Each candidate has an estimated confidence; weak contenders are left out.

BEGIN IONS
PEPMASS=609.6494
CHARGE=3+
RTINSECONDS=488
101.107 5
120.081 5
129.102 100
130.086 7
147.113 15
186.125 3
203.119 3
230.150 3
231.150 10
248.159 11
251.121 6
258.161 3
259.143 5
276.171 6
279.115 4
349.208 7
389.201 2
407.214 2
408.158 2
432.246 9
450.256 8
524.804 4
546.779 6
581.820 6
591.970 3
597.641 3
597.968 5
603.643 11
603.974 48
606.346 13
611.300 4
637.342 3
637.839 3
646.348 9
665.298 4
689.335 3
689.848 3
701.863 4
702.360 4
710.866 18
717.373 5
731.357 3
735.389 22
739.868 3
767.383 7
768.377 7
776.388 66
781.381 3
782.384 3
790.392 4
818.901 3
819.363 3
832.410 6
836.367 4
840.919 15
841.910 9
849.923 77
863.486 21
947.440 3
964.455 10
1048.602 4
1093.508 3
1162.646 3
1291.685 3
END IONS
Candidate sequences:
1. KFMEENGKKEGVTTTK: firm
Modifications: none
Formula: C78H131N21O27S
Precursor mass error: +1.1 ppm
Intensity explained: 91%
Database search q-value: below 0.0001
Protein match: Peptidyl-prolyl cis-trans isomerase (Amuc_1282, B2URM2)
Organism: Akkermansia muciniphila
Residues whose order the peaks leave open: G11-V12
Identified fragments: 147.113 [y1]; 248.159 [y2]; 349.208 [y3]; 450.256 [y4]; 606.346 [y6]; 735.389 [y7]; 863.486 [y8]; 432.246 [y8²⁺]; 1048.602 [y10]; 524.804 [y10²⁺]; 1162.646 [y11]; 581.820 [y11²⁺]; 1291.685 [y12]; 646.348 [y12²⁺]; 710.866 [y13²⁺]; 776.388 [y14²⁺]; 849.923 [y15²⁺]; 276.171 [b2]; 407.214 [b3]; 665.298 [b5]; 836.367 [b7]; 964.455 [b8]; 546.779 [b9²⁺]; 611.300 [b10²⁺]; 739.868 [b13²⁺]; 790.392 [b14²⁺]; 840.919 [b15²⁺]; 129.102 [y1-H2O]; 130.086 [y1-NH3]; 230.150 [y2-H2O]; 717.373 [y7-H2O]; 637.342 [y12-H2O²⁺]; 637.839 [y12-NH3²⁺]; 701.863 [y13-H2O²⁺]; 702.360 [y13-NH3²⁺]; 767.383 [y14-H2O²⁺]; 258.161 [b2-H2O]; 259.143 [b2-NH3]; 389.201 [b3-H2O]; 731.357 [b13-NH3²⁺]; 781.381 [b14-H2O²⁺]; 832.410 [b15-NH3²⁺]; 101.107 [a1]; 603.643 [precursor-H2O³⁺]; 603.974 [precursor-NH3³⁺]; 186.125 [int(GK)]; 251.121 [int(FM-CO)]; 279.115 [int(FM)]; 408.158 [int(FME)]; 120.081 [immonium F]

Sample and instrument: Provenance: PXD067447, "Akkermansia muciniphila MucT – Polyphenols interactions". Sample from Akkermansia muciniphila ATCC BAA-835. Sample conditions: strain: MucT (ATCC BAA-835); material: cells; medium: basal medium; treatment: vehicle control; time: 12 h. The peptides result from digestion with trypsin. The instrument was Orbitrap Exploris 480, and the fragmentation method was HCD.